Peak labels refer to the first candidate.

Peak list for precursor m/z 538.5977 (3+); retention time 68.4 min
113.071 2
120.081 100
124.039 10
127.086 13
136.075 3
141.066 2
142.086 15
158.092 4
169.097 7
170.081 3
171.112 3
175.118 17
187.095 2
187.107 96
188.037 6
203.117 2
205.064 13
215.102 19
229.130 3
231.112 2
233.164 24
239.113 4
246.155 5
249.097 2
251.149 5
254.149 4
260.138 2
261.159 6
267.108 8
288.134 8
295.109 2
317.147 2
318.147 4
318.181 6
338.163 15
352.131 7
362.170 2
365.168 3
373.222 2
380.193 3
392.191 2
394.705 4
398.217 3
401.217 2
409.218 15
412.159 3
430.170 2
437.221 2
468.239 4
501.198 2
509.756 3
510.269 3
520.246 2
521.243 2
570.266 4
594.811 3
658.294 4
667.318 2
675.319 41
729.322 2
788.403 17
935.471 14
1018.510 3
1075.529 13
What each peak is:
y1 175.12
y2 246.16
y3 409.22
y5 675.32
y5^2+ 338.16
y6 788.40
y6^2+ 394.71
y7 935.47
y7^2+ 468.24
y9^2+ 570.27
b2 215.10
b3 362.17
y1-NH3 158.09
y2-NH3 229.13
y3-NH3 392.19
y4-H2O 520.25
y5-NH3 658.29
y8-CH4SO 1018.51
y9-CH4SO 1075.53
a2 187.11
internal LG 171.11
internal GM[Oxidation] 205.06
internal FL-CO 233.16
internal HE-CO 239.11
internal HE-H2O 249.10
internal LH 251.15
internal FL 261.16
internal HE 267.11
internal M[Oxidation]F 295.11
internal LGM[Oxidation] 318.15
internal FLG 318.18
internal GM[Oxidation]F 352.13
internal LHE 380.19
internal FLH 398.22
internal HEY-H2O 412.16
internal HEY 430.17
imm. F 120.08
imm. Y 136.08
Leading candidate: DVFLGM[Oxidation]FLHEYAR, probability 0.99
Elemental formula: C75H108N18O20S
Monoisotopic mass: 1612.7708 Da
Error: +0.3 ppm

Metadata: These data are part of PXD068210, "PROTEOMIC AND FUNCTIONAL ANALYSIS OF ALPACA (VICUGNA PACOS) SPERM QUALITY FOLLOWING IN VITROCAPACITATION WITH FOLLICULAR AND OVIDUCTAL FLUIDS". The biological source of the sample is Vicugna pacos. Recorded for this sample: material: follicular fluid; time: preovulatory (7-9 mm follicles). The peptides result from digestion with trypsin. Instrument and fragmentation method: Q Exactive, HCD.